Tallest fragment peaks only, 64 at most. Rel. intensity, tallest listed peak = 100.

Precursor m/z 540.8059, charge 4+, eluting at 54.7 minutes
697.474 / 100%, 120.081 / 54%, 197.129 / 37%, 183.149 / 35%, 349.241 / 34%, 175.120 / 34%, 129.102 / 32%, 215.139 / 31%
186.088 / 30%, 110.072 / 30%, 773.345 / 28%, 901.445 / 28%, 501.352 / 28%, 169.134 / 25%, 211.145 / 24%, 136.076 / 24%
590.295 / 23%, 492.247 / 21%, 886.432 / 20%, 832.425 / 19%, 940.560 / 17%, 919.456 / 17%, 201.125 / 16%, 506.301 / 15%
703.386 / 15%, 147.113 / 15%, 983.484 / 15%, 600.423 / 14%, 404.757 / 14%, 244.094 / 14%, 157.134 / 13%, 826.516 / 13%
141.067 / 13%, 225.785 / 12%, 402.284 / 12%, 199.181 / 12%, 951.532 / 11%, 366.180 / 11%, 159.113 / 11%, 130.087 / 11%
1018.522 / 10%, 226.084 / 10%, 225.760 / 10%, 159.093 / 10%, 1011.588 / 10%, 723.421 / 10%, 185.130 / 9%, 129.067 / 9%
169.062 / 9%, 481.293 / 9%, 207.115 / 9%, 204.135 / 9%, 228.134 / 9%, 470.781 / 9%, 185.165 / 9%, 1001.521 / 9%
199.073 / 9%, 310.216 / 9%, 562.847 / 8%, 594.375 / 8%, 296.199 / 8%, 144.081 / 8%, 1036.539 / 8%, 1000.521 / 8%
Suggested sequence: ELLDHLESVLANEPVVVKR, 99%
Modifications: none
Chemical formula: C96H162N26O30
Theoretical neutral mass: 2159.1950 Da
Intensity explained: 53%
Backbone bonds with an ion: 9 of 18
Measured neutral mass: 2159.194 Da
Order not fixed by the main ion series: E1-V9, V17-K18
Peak annotations: {"y1": 175.120, "y3": 402.284, "y4": 501.352, "y5": 600.423, "y6": 697.474, "y6^2": 349.241, "y7": 826.516, "y8": 940.560, "y8^2": 470.781, "y9^2": 506.301, "y10^2": 562.847, "b9": 1036.539, "y7-H2O^2": 404.757, "b5-H2O": 590.295, "b6-H2O": 703.386, "b7-H2O": 832.425, "b8-H2O": 919.456, "b9-H2O": 1018.522, "a2": 215.139, "int. LA-CO": 157.134, "int. PV-CO": 169.134, "int. LA": 185.130, "int. AN": 186.088, "int. PV": 197.129, "int. NE-H2O": 226.084, "int. NE": 244.094, "int. PVV": 296.199, "int. LDH": 366.180, "imm. H": 110.072}

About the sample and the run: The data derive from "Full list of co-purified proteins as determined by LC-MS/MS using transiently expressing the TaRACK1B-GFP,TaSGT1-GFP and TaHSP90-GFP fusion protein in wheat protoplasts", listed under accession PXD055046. The specimen is from Triticum aestivum. The sample: material: protoplasts; genotype: transient expression of TaSGT1-GFP; treatment: bait TaSGT1-GFP; time: 16 h after transfection; extract: immunoprecipitation eluate. Cleavage enzyme: trypsin. Acquired with HCD fragmentation.